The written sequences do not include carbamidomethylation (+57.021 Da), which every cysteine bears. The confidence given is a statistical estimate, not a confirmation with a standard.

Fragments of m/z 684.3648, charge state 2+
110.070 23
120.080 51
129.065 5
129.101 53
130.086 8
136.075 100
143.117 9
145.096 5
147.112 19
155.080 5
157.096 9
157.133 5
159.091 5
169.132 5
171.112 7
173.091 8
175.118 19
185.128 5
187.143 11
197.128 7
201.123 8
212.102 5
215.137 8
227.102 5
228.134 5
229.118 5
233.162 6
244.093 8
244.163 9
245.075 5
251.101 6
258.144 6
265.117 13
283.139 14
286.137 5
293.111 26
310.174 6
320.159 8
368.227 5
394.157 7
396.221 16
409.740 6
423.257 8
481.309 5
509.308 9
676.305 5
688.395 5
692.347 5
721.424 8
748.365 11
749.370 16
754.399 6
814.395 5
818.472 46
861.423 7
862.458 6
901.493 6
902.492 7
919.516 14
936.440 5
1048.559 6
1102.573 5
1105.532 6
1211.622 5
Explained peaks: 147.112 is y1, 310.174 is y2, 423.257 is y3, 721.424 is y7, 818.472 is y8, 409.740 is y8^2, 919.516 is y9, 1048.559 is y10, 1211.622 is y11, 157.096 is b2, 320.159 is b3, 130.086 is y1-NH3, 902.492 is y9-NH3, 129.101 is a2, 129.065 is int GA, 155.080 is int PG, 157.133 is int AI-CO, 185.128 is int AI, 212.102 is int PGG, 265.117 is int YE-CO, 283.139 is int PGGA, 293.111 is int YE, 394.157 is int YET, 396.221 is int PGGAI, 509.308 is int PGGAIL, 136.075 is imm(Y)
Candidate sequences:
1. GVYETPGGAILYK (99%)
PTMs: none; Molecular formula: C64H98N14O19; Mass error: +1.3 ppm; Cleavages seen: 8 of 12; Measured neutral mass: 1366.715 Da; Order not fixed by the main ion series: G1-V2, G7-I10

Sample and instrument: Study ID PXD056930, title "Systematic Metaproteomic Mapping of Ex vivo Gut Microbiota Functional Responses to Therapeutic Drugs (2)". The sample: organism: human gut metagenome; material: feces (ex vivo cultured gut microbiota). Peptides were generated by digestion with trypsin. MS2 spectra: HCD, acquired on Orbitrap Exploris 480.